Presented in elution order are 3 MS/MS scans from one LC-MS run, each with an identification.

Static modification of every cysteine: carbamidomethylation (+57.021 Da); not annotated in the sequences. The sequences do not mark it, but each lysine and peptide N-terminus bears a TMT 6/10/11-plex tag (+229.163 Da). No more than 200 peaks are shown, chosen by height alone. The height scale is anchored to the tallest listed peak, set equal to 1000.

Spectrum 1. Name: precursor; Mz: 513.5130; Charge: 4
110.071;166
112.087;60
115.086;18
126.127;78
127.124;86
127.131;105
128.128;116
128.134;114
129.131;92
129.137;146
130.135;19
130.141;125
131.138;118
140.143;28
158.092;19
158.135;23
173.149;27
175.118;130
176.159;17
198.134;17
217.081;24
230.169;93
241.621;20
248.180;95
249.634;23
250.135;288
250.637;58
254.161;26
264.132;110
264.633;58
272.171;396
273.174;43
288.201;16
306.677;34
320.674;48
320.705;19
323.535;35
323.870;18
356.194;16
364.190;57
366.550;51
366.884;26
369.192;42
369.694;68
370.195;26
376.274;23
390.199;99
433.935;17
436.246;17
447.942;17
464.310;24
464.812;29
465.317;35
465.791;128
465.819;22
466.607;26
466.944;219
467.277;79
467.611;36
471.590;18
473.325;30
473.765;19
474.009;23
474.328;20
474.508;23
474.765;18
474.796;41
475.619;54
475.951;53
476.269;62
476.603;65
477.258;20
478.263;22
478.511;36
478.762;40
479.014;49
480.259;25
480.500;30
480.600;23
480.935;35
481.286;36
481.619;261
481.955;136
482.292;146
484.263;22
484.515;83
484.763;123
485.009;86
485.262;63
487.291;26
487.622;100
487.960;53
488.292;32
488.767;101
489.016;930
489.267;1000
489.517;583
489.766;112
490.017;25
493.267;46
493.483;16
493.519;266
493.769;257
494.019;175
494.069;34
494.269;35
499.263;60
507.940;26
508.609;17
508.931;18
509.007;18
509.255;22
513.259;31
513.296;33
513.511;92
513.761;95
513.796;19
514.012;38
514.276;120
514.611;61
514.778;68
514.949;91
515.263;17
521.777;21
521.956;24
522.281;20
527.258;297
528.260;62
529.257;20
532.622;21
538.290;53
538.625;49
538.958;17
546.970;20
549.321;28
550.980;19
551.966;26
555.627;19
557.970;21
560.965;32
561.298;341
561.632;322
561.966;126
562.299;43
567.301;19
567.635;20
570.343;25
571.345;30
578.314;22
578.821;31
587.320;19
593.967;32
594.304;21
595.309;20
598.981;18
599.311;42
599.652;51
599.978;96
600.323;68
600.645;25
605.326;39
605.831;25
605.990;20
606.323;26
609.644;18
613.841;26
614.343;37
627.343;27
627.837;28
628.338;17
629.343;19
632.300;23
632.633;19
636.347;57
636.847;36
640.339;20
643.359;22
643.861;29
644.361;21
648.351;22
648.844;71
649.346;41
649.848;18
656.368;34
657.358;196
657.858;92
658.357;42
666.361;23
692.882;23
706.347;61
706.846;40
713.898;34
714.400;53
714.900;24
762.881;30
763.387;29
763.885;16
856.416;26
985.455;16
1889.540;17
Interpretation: CHLSEENKRS[Phospho]PR, probability 99%
Elemental formula: C76[13C]8H142N25[15N]2O28PS | Neutral mass: 2050.023 Da
Assignments: 175.118 [y1 +R], 272.171 [y2 +P], 356.194 [y6+++], 706.347 [y9++ +SEE], 762.881 [y10++ +L], 508.931 [y10+++], 390.199 [b1 +C], 527.258 [b2 +H], 264.132 [b2++], 640.339 [b3 +L], 320.674 [b3++], 364.190 [b4++ +S], 856.416 [b5 +E], 985.455 [b6 +E], 538.290 [b9+++ +NKR], 158.092 [y1-NH3], 254.161 [y2-H2O], 549.321 [y7-H3PO4++], 613.841 [y8-H3PO4++], 657.358 [y9-H3PO4++], 713.898 [y10-H3PO4++], 499.263 [a2], 489.016 [prec-H3PO4++++], 509.007 [prec-H2O++++], 509.255 [prec-NH3++++], 513.511 [prec++++], 110.071 [immonium H], 112.087 [immonium R-NH3], 230.169 [cleaved tag], 126.127 [tag reporter], 127.124 [tag reporter], 127.131 [tag reporter], 128.128 [tag reporter], 128.134 [tag reporter], 129.131 [tag reporter], 129.137 [tag reporter], 130.135 [tag reporter], 130.141 [tag reporter], 131.138 [tag reporter], 264.633 [b2++ isotope], 273.174 [y2 isotope], 489.267 [prec-H3PO4++++ isotope], 489.517 [prec-H3PO4++++ 2nd isotope], 489.766 [prec-H3PO4++++ 3rd isotope], 513.761 [prec++++ isotope], 514.012 [prec++++ 2nd isotope], 528.260 [b2 isotope], 538.625 [b9+++ isotope], 538.958 [b9+++ 2nd isotope], 614.343 [y8-H3PO4++ isotope], 657.858 [y9-H3PO4++ isotope], 658.357 [y9-H3PO4++ 2nd isotope], 706.846 [y9++ isotope], 714.400 [y10-H3PO4++ isotope], 714.900 [y10-H3PO4++ 2nd isotope], 763.387 [y10++ isotope], 763.885 [y10++ 2nd isotope]

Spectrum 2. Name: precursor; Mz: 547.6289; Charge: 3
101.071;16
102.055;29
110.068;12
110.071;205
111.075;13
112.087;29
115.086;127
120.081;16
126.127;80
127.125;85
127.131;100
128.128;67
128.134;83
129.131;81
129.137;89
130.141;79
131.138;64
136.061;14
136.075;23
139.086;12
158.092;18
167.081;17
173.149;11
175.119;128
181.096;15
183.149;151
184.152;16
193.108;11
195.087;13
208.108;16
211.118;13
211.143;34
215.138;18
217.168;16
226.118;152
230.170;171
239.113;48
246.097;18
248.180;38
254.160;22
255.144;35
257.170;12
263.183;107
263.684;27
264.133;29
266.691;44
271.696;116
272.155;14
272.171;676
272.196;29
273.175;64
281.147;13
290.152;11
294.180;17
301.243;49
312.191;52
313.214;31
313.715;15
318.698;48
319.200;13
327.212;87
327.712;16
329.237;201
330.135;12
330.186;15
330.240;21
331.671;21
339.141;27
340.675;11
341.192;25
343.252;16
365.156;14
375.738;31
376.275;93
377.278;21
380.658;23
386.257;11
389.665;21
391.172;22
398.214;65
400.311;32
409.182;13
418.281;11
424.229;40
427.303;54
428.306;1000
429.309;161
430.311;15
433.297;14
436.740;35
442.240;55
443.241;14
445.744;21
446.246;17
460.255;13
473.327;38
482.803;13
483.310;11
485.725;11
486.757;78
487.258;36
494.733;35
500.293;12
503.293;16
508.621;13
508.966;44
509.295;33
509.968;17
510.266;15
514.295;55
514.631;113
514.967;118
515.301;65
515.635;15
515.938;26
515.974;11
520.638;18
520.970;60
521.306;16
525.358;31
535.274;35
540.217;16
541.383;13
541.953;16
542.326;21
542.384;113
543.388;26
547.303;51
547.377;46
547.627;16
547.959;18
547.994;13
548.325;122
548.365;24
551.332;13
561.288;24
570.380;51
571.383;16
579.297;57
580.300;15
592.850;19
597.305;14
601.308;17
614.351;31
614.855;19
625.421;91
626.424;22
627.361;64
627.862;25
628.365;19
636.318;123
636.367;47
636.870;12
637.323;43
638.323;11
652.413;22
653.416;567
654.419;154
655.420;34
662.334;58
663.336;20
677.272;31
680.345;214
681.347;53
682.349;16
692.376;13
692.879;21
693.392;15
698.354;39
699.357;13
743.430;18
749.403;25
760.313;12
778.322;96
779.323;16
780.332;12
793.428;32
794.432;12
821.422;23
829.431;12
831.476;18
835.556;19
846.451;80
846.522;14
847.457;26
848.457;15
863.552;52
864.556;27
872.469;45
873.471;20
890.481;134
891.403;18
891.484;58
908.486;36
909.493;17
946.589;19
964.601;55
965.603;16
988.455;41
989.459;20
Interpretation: VVPQPITHTS[Phospho]PR, probability 98%
Elemental formula: C67[13C]4H119N19[15N]O22P | Neutral mass: 1639.865 Da
Assignments: 175.119 [y1 +R], 272.171 [y2 +P], 540.217 [y4 +TS[Phospho]], 677.272 [y5 +H], 339.141 [y5++], 778.322 [y6 +T], 389.665 [y6++], 891.403 [y7 +I], 988.455 [y8 +P], 494.733 [y8++], 329.237 [b1 +V], 428.306 [b2 +V], 525.358 [b3 +P], 653.416 [b4 +Q], 863.552 [b6 +PI], 964.601 [b7 +T], 551.332 [b8++ +H], 158.092 [y1-NH3], 254.160 [y2-H2O], 255.144 [y2-NH3], 341.192 [y3-H3PO4], 442.240 [y4-H3PO4], 579.297 [y5-H3PO4], 290.152 [y5-H3PO4++], 330.135 [y5-H2O++], 680.345 [y6-H3PO4], 760.313 [y6-H2O], 340.675 [y6-H3PO4++], 380.658 [y6-H2O++], 793.428 [y7-H3PO4], 890.481 [y8-H3PO4], 445.744 [y8-H3PO4++], 485.725 [y8-H2O++], 846.522 [b6-NH3], 946.589 [b7-H2O], 542.326 [b8-H2O++], 592.850 [b9-H2O++], 636.367 [b10-H3PO4++], 301.243 [a1], 400.311 [a2], 625.421 [a4], 835.556 [a6], 514.967 [prec-H3PO4+++], 541.953 [prec-NH3+++], 547.627 [prec+++], 183.149 [internal-PI-CO], 211.118 [internal-TH-CO], 211.143 [internal-PI], 215.138 [internal-IT], 226.118 [internal-PQ], 239.113 [internal-TH], 294.180 [internal-PIT-H2O], 312.191 [internal-PIT], 101.071 [immonium Q], 110.071 [immonium H], 112.087 [immonium R-NH3], 230.170 [cleaved tag], 126.127 [tag reporter], 127.125 [tag reporter], 127.131 [tag reporter], 128.128 [tag reporter], 128.134 [tag reporter], 129.131 [tag reporter], 129.137 [tag reporter], 130.141 [tag reporter], 131.138 [tag reporter], 111.075 [immonium H isotope], 184.152 [internal-PI-CO isotope], 273.175 [y2 isotope], 330.240 [b1 isotope], 429.309 [b2 isotope], 430.311 [b2 2nd isotope], 443.241 [y4-H3PO4 isotope], 446.246 [y8-H3PO4++ isotope], 515.301 [prec-H3PO4+++ isotope], 515.635 [prec-H3PO4+++ 2nd isotope], 515.974 [prec-H3PO4+++ 3rd isotope], 547.959 [prec+++ isotope], 580.300 [y5-H3PO4 isotope], 626.424 [a4 isotope], 636.870 [b10-H3PO4++ isotope], 654.419 [b4 isotope], 655.420 [b4 2nd isotope], 681.347 [y6-H3PO4 isotope], 682.349 [y6-H3PO4 2nd isotope], 779.323 [y6 isotope], 780.332 [y6 2nd isotope], 794.432 [y7-H3PO4 isotope], 864.556 [b6 isotope], 891.484 [y8-H3PO4 isotope], 965.603 [b7 isotope], 989.459 [y8 isotope]

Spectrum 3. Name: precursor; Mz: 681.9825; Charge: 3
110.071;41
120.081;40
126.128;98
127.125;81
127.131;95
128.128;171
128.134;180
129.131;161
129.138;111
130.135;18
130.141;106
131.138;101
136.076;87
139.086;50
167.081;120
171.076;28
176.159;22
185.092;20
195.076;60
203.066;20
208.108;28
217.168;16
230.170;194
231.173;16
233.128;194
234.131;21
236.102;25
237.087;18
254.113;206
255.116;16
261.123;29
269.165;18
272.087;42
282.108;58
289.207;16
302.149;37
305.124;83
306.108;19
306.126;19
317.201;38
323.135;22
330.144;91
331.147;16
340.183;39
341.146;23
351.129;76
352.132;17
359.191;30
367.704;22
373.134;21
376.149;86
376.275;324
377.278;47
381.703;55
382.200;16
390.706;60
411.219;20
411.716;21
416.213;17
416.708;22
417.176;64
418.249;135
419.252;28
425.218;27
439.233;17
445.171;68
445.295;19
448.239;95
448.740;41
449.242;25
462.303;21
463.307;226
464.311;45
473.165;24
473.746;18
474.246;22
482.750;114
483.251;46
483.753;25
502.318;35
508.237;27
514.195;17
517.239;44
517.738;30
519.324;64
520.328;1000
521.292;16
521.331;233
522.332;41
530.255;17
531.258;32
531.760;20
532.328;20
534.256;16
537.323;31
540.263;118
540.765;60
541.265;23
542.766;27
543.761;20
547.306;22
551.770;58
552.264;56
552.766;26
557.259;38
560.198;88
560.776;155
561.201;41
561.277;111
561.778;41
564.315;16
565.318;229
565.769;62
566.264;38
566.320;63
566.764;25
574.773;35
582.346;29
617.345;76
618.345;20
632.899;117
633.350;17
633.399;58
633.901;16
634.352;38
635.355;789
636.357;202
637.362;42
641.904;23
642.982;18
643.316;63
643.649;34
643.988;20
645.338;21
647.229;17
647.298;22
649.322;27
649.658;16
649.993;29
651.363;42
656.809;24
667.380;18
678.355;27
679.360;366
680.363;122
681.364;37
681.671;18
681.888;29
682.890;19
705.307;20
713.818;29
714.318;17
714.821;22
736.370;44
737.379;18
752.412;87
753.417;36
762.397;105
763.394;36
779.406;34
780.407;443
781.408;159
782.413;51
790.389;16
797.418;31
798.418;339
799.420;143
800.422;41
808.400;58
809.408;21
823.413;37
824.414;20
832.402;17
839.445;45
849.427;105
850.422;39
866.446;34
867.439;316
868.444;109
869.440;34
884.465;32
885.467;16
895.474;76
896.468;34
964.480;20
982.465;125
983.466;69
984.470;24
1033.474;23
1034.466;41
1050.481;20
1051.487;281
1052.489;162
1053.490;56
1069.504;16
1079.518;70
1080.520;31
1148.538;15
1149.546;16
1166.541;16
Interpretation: STFNTSDS[Phospho]PYDGSK, probability 99%
Elemental formula: C79[13C]8H133N18[15N]2O34P | Neutral mass: 2042.926 Da
Assignments: 376.275 [y1 +K], 463.307 [y2 +S], 520.328 [y3 +G], 635.355 [y4 +D], 798.418 [y5 +Y], 895.474 [y6 +P], 448.239 [y6++], 317.201 [b1 +S], 418.249 [b2 +T], 565.318 [b3 +F], 679.360 [b4 +N], 780.407 [b5 +T], 867.439 [b6 +S], 982.465 [b7 +D], 445.295 [y2-H2O], 502.318 [y3-H2O], 617.345 [y4-H2O], 390.706 [y5-H2O++], 439.233 [y6-H2O++], 482.750 [y7-H3PO4++], 1079.518 [y8-H3PO4], 540.263 [y8-H3PO4++], 1166.541 [y9-H3PO4], 547.306 [b3-H2O], 762.397 [b5-H2O], 849.427 [b6-H2O], 1051.487 [b8-H3PO4], 1148.538 [b9-H3PO4], 289.207 [a1], 537.323 [a3], 651.363 [a4], 752.412 [a5], 839.445 [a6], 649.322 [prec-H3PO4+++], 203.066 [internal-SD], 233.128 [internal-PY-CO], 261.123 [internal-PY], 376.149 [internal-PYD], 120.081 [immonium F], 136.076 [immonium Y], 230.170 [cleaved tag], 126.128 [tag reporter], 127.125 [tag reporter], 127.131 [tag reporter], 128.128 [tag reporter], 128.134 [tag reporter], 129.131 [tag reporter], 129.138 [tag reporter], 130.135 [tag reporter], 130.141 [tag reporter], 131.138 [tag reporter], 231.173 [cleaved tag isotope], 234.131 [internal-PY-CO isotope], 377.278 [y1 isotope], 419.252 [b2 isotope], 448.740 [y6++ isotope], 449.242 [y6++ 2nd isotope], 464.311 [y2 isotope], 483.251 [y7-H3PO4++ isotope], 483.753 [y7-H3PO4++ 2nd isotope], 521.331 [y3 isotope], 522.332 [y3 2nd isotope], 540.765 [y8-H3PO4++ isotope], 541.265 [y8-H3PO4++ 2nd isotope], 566.320 [b3 isotope], 618.345 [y4-H2O isotope], 636.357 [y4 isotope], 637.362 [y4 2nd isotope], 649.658 [prec-H3PO4+++ isotope], 649.993 [prec-H3PO4+++ 2nd isotope], 680.363 [b4 isotope], 681.364 [b4 2nd isotope], 753.417 [a5 isotope], 763.394 [b5-H2O isotope], 781.408 [b5 isotope], 782.413 [b5 2nd isotope], 799.420 [y5 isotope], 800.422 [y5 2nd isotope], 868.444 [b6 isotope], 869.440 [b6 2nd isotope], 983.466 [b7 isotope], 984.470 [b7 2nd isotope], 1052.489 [b8-H3PO4 isotope], 1053.490 [b8-H3PO4 2nd isotope], 1080.520 [y8-H3PO4 isotope], 1149.546 [b9-H3PO4 isotope]

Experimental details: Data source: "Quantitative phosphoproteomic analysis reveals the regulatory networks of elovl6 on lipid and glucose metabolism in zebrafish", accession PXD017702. Species: Danio rerio. Protease used: trypsin. How were the spectra acquired? On Q Exactive Plus, using HCD.